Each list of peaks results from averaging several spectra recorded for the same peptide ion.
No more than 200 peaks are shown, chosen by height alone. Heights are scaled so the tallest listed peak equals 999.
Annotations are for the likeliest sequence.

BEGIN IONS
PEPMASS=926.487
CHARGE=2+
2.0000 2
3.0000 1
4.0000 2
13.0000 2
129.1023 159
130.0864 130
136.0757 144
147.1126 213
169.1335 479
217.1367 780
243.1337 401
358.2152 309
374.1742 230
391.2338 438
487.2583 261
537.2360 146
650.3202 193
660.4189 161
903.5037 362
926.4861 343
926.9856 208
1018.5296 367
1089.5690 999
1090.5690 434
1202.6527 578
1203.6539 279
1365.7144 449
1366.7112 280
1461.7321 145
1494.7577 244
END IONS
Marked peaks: 147.1126 (y1), 391.2338 (y3), 660.4189 (y5), 903.5037 (y7), 1018.5296 (y8), 1089.5690 (y9), 1202.6527 (y10), 1365.7144 (y11), 1494.7577 (y12), 358.2152 (b3), 487.2583 (b4), 650.3202 (b5), 1461.7321 (b12), 129.1023 (y1-H2O), 130.0864 (y1-NH3), 217.1367 (a2), 926.4861 (prec^2), 243.1337 (int. LE), 374.1742 (int. MLE), 537.2360 (int. MLEY), 136.0757 (imm(Y)), 926.9856 (prec^2+i), 1090.5690 (y9+i), 1203.6539 (y10+i), 1366.7112 (y11+i)
Candidates:
#1 LMLEYIADNERLPFK	0.99
Mods: none | Matched intensity: 94% | Bond coverage: 9 of 14 | Species: Escherichia coli | Order not shown by the fragments: L1-L3, N9-E10, R11-L12, P13-F14

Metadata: The sample was obtained from Escherichia coli. Fragmentation technique: HCD.